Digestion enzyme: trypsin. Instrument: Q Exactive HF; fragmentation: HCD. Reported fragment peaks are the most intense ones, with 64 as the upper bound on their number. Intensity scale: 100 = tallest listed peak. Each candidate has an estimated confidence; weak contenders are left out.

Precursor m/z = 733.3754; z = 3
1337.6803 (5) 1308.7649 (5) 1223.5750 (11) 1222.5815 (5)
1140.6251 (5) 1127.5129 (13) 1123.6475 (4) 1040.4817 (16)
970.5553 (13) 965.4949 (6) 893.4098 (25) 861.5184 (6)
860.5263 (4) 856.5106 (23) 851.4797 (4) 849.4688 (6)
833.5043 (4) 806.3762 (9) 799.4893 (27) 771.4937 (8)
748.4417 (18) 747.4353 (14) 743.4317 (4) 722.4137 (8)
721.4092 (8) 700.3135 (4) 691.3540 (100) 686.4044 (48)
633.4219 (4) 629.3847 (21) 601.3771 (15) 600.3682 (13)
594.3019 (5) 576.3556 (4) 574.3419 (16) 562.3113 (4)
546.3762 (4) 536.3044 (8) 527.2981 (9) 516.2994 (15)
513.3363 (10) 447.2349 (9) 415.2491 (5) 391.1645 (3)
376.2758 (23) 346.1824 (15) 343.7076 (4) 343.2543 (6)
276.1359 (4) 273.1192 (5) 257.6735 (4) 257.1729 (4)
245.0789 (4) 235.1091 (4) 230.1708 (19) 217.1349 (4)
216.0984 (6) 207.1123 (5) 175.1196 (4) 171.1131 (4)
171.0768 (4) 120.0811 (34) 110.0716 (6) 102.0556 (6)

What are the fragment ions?
175.1196 = y1, 346.1824 = y4, 447.2349 = y5, 594.3019 = y6, 691.3540 = y7, 806.3762 = y8, 893.4098 = y9, 1040.4817 = y10, 1127.5129 = y11, 700.3135 = y14++, 415.2491 = b2, 516.2994 = b3, 629.3847 = b4, 686.4044 = b5, 799.4893 = b6, 856.5106 = b7, 970.5553 = b8, 1140.6251 = b10-H2O, 771.4937 = a6, 171.1131 = internal LG, 207.1123 = internal SF-CO, 216.0984 = internal NT, 235.1091 = internal SF, 273.1192 = internal GNT, 120.0811 = immonium F, 230.1708 = tag ion

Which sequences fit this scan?
  (tmt)-GQTLGLGNTSFSDPFTGGGR	99%

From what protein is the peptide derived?
Phospholipase A-2-activating protein (Plaa, P54319), residues 457 to 476.

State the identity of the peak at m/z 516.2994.
What appears at m/z 516.2994 is b3, namely the first 3 residues (GQT), charge 1+.

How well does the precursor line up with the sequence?
The mass error is +3.5 ppm, as the calculated m/z is 733.3728.